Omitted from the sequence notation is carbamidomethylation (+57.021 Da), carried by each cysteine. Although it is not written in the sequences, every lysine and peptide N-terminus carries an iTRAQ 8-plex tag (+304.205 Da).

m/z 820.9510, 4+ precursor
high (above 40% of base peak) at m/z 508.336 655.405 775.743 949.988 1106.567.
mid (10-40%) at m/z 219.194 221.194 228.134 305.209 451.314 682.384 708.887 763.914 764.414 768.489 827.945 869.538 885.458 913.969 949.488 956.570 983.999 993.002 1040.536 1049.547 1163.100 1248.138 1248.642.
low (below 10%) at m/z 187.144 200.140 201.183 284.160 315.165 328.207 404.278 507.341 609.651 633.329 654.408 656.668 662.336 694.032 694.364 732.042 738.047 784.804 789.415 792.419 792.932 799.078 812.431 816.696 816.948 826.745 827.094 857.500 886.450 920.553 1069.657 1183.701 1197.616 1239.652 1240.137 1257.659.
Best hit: VLQLDRNGYYGADGASLNLSTLFGK (0.99)
Modifications: only the fixed ones
Mass error: +1.1 ppm
Share of listed intensity explained: 74%
Protein: Rab GDP dissociation inhibitor (PTTT1_LOCUS21044, A0A8J9S678)
Organism: Phaeodactylum tricornutum
Precursor neutral mass: 3279.775 Da
Stretches of unproven order: L2-Y9
What each peak is:
200.140  internal LN-CO
228.134  internal LN
315.165  internal SLN
328.207  y3²⁺
404.278  b1
451.314  y1
508.336  y2
655.405  y3
682.384  b9²⁺
763.914  b10²⁺
764.414  b10²⁺ M+1
768.489  y4
792.419  b11²⁺
816.696  p-NH3⁴⁺
816.948  p-NH3⁴⁺ M+1
827.945  b12²⁺
869.538  y5
885.458  b13²⁺
913.969  b14²⁺
949.488  b15²⁺
949.988  b15²⁺ M+1
956.570  y6
983.999  b16-H2O²⁺
993.002  b16²⁺
1040.536  b17-H2O²⁺
1049.547  b17²⁺
1069.657  y7
1106.567  b18²⁺
1163.100  b19²⁺
1183.701  y8
1197.616  b20-H2O²⁺
1248.138  b21-H2O²⁺
1248.642  b21-NH3²⁺

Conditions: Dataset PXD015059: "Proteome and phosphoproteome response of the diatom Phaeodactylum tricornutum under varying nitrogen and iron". The sample was obtained from Phaeodactylum tricornutum. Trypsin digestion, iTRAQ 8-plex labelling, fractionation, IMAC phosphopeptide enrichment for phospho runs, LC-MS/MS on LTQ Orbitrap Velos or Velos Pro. The digesting enzyme was trypsin. What were the spectra measured on? LTQ Orbitrap Velos.